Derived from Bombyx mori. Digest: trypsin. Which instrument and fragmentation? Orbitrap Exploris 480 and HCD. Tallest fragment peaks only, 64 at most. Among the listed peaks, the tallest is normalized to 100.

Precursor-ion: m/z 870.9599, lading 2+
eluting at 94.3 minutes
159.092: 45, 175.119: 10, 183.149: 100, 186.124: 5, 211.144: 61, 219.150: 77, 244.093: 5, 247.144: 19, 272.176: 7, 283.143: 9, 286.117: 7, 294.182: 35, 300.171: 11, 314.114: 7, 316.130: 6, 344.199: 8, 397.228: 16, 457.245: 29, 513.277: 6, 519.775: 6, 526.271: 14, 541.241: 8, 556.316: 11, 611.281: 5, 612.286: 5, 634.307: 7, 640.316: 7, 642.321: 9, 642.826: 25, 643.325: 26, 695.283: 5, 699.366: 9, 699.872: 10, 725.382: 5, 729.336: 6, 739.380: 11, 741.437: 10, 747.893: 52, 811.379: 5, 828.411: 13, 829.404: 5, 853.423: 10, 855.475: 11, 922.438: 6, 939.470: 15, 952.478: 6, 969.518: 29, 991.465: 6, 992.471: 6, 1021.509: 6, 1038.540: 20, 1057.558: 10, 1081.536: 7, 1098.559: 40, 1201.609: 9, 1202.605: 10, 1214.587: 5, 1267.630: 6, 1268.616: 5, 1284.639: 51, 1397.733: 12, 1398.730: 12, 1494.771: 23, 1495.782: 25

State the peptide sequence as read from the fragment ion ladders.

With a charge of 2+, the precursor at m/z 870.9599 amounts to 1739.905 Da as a neutral molecule.

Stepping through the y ions from the C-terminus, beginning from water plus a proton (19.018):
y2 294.182: +275.164 = a gap (could be F + K, in either order)
y3 457.245: +163.063 = Y
y4 556.316: +99.071 = V
y5 741.437: +185.121 = K(+57.02)
y6 855.475: +114.038 = N
y7 969.518: +114.043 = N
y8 1098.559: +129.041 = E
y9 1284.639: +186.080 = W
y10 1397.733: +113.094 = L/I
y11 1494.771: +97.038 = P
How far from the last y ion to MH+? 246.14 = a gap (could be F + V, in either order)

Take a proton (1.007) as the start and read the b series from the N-terminus:
b2 247.144: +246.137 = a gap (could be F + V, in either order)
b3 344.199: +97.055 = P

These singly charged ions give only part of the sequence: [gap 246.137]PLWENNK[Carbamidomethyl]VY[gap 275.164]. Leu and Ile weigh the same, so both are written L.

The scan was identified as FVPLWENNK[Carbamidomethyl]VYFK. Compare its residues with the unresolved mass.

Gap 246.137 -> FV (246.137)
Gap 275.164 -> FK (275.163)
Total: 1739.904 Da calculated, 1739.905 Da from the precursor.

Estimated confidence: 90%
Peak identities: immonium W at 159.092, internal PL-28 at 183.149, internal PL at 211.144, a2 at 219.150, internal EN at 244.093, b2 at 247.144, internal LW-28 at 272.176, y2 at 294.182, internal LW at 300.171, internal WE at 316.130, b3 at 344.199, y3 at 457.245, internal NNK[Carbamidomethyl]V at 513.277, internal PLWE at 526.271, y4 at 556.316, y9-17^2 at 634.307, y9^2 at 642.826, y9^2 M+1 at 643.325, y10^2 at 699.366, y10^2 M+1 at 699.872, y11-17^2 at 739.380, y5 at 741.437, y11^2 at 747.893, y6 at 855.475, y7 at 969.518, y8-17 at 1081.536, y8 at 1098.559, y9 at 1284.639, y10 at 1397.733, y10 M+1 at 1398.730, y11 at 1494.771, y11 M+1 at 1495.782